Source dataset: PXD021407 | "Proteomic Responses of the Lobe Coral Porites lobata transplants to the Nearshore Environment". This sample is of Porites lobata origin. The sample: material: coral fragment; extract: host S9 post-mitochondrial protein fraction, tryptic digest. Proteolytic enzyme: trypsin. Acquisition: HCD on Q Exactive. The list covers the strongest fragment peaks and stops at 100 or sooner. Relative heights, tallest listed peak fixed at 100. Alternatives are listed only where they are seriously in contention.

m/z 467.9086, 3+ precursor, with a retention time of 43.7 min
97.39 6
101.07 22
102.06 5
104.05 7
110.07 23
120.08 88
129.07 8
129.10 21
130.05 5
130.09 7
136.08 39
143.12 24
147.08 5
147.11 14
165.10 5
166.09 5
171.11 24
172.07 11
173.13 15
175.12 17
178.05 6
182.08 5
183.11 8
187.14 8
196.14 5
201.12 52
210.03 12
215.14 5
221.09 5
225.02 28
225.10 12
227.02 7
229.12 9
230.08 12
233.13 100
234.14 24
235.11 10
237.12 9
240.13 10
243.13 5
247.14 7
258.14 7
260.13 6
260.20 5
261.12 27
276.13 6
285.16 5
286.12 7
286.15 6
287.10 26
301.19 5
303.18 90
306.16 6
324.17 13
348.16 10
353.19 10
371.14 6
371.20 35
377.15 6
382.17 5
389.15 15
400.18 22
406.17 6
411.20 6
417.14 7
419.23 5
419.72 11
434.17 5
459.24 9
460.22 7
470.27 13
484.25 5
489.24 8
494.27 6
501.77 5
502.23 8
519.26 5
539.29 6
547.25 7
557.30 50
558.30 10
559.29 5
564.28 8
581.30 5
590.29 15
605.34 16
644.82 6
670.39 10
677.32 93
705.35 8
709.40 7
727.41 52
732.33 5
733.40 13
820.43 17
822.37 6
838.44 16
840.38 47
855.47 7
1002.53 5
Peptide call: LGNDFQGLSVHSK
Chance of being right: 99%
Modified residues: none
Molecular formula: C61H96N18O20
Explained intensity: 40%
Cleavages seen: 12 of 12
Protein: VOC domain-containing protein (PLOB_00017584, A0ABN8NH08)
Location: 82-94
Observed mass: 1400.704 Da
Stretches of unproven order: none
Assignments: {"immonium Q": 101.07, "immonium H": 110.07, "immonium F": 120.08, "y1-H2O": 129.10, "y1-NH3": 130.09, "a2": 143.12, "y1": 147.11, "b2": 171.11, "y2": 234.14, "internal GLS-H2O": 240.13, "internal GLS": 258.14, "b3": 285.16, "internal GND": 287.10, "internal SVH-H2O": 306.16, "internal SVH": 324.17, "y3-H2O": 353.19, "y3": 371.20, "internal NDF": 377.15, "b4-H2O": 382.17, "b4": 400.18, "internal SVHS": 411.20, "y8-H2O 2+": 419.23, "y8-NH3 2+": 419.72, "internal GNDF": 434.17, "y4": 470.27, "y9 2+": 501.77, "a5": 519.26, "y5-H2O": 539.29, "b5": 547.25, "y5": 557.30, "y10 2+": 559.29, "y12 2+": 644.82, "y6": 670.39, "y7-H2O": 709.40, "y7": 727.41, "b7": 732.33, "y8-NH3": 838.44, "y8": 855.47, "y9": 1002.53}